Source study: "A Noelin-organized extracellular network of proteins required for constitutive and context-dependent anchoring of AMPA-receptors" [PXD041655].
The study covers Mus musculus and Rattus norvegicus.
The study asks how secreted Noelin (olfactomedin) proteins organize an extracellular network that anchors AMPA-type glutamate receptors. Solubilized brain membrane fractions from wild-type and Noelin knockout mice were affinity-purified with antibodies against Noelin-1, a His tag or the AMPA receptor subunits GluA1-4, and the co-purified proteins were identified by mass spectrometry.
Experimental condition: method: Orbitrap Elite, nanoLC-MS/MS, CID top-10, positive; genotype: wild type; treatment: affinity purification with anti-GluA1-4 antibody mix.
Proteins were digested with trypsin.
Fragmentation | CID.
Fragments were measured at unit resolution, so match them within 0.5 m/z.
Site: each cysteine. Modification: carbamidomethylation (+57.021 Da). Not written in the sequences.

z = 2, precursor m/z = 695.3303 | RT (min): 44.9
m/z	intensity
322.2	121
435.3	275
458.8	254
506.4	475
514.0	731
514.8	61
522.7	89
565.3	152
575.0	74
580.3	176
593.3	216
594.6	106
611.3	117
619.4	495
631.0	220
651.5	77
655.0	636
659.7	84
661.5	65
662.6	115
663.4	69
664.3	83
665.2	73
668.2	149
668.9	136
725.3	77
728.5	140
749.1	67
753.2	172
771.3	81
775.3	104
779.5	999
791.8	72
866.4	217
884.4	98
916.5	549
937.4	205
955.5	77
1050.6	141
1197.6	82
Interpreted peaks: [(322.2, "y2"), (435.3, "y3"), (506.4, "y4"), (619.4, "y5"), (779.5, "y6"), (916.5, "y7"), (458.8, "y7^2"), (522.7, "y8^2"), (580.3, "y9^2"), (631.0, "y10^2"), (611.3, "b5"), (771.3, "b6"), (884.4, "b7"), (955.5, "b8"), (593.3, "b5-18"), (753.2, "b6-18"), (866.4, "b7-18"), (937.4, "b8-18"), (1197.6, "b10-18")]
Proposed peptides:
1. ETDQHCLALFR: firm
Modified residues: only the fixed ones | Elemental formula: C59H92N18O19S | Precursor mass error: -3.3 ppm | Matched intensity: 60% | Bonds covered: 9 of 10 | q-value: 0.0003 | From protein: Palmitoyl thioesterase CPT1C (Cpt1c, Q8BGD5) | Neutral mass: 1388.646 Da | Order not fixed by the main ion series: F10-R11